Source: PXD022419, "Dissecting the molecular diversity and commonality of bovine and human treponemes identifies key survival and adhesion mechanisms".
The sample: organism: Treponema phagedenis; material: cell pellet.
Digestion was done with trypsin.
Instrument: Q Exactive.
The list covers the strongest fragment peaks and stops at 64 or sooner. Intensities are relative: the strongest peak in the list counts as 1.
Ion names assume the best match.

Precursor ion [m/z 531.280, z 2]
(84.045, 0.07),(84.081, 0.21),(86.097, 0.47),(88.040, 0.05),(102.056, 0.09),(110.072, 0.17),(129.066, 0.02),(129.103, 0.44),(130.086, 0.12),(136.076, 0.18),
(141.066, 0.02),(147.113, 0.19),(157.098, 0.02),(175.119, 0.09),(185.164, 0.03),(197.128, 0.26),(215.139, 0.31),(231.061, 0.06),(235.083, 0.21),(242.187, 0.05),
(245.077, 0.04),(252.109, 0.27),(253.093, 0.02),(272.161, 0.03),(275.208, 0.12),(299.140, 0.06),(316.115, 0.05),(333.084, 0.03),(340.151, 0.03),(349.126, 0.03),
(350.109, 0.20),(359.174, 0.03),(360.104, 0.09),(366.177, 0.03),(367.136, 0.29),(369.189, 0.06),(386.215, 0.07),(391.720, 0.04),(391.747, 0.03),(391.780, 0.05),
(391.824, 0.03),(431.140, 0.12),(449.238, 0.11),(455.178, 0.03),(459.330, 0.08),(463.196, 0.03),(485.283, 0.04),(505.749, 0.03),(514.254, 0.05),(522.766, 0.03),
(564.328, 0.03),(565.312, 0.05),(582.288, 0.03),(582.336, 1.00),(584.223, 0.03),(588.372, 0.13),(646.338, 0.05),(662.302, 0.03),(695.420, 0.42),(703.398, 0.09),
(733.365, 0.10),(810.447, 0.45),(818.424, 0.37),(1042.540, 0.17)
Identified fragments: y6 582.336, L/I immonium 86.097, y8 810.447, internal VG-CO 129.103, y7 695.420, b3 367.136, b2 252.109, internal PV 197.128, b2-NH3 235.083, b3-NH3 350.109, H immonium 110.072, b7 733.365, y1 175.119, y4 386.215, y4-NH3 369.189, D immonium 88.040, y6-NH3 565.312, y5 485.283, b3-H2O 349.126, b4-NH3 463.196, precursor-NH3²⁺ 522.766, internal HDI 366.177, internal HD 253.093, internal VG 157.098
Call: NHDIPVGPGR (prob. 99%)
Modified residues: none
Elemental formula: C45H72N16O14
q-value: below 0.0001
From protein: DNA polymerase III subunit alpha (dnaE, A0A0B7GS92)
Neutral mass: 1060.545 Da
Order not fixed by the main ion series: N1-H2, P8-G9